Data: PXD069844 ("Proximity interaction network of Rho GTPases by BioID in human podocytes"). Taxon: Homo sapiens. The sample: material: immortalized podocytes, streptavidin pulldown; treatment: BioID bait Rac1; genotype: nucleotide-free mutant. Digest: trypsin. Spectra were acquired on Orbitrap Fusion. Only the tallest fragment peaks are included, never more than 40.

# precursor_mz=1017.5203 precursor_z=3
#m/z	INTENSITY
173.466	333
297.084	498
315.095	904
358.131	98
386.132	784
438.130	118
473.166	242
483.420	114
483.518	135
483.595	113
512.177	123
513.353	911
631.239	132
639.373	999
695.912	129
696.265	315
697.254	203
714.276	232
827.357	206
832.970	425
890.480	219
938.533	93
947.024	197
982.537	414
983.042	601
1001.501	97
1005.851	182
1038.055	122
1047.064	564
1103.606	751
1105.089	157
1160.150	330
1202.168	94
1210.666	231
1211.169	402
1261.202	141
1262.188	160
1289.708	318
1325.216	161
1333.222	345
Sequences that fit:
#1 [Formyl]-DGNASGTTLLEALDC[Carboxymethyl]ILPPTRPTDKPLR (prob. 90%)
PTMs: formylation on the N-terminus and carboxymethylation on C15; Chemical formula: C130H216N36O46S; Precursor mass error: +0.0 ppm; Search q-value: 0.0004; Stretches of unproven order: D1-N3, C15-I16, P18-D24, K25-R28
Peak labels:
  297.08 b3-H2O+
  315.10 b3+
  386.13 b4+
  473.17 b5+
  512.18 b6-H2O+
  513.35 y4+
  631.24 b7+
  639.37 y11++
  695.91 y12++
  714.28 b8-H2O+
  827.36 b9-H2O+
  832.97 y14++
  890.48 y15++
  947.02 y16++
  982.54 y17++
  983.04 y17++ isotope
  1038.06 y18-H2O++
  1047.06 y18++
  1103.61 y19++
  1160.15 y20++
  1202.17 y21-NH3++
  1210.67 y21++
  1211.17 y21++ isotope
  1261.20 y22++
  1289.71 y23++
  1333.22 y24++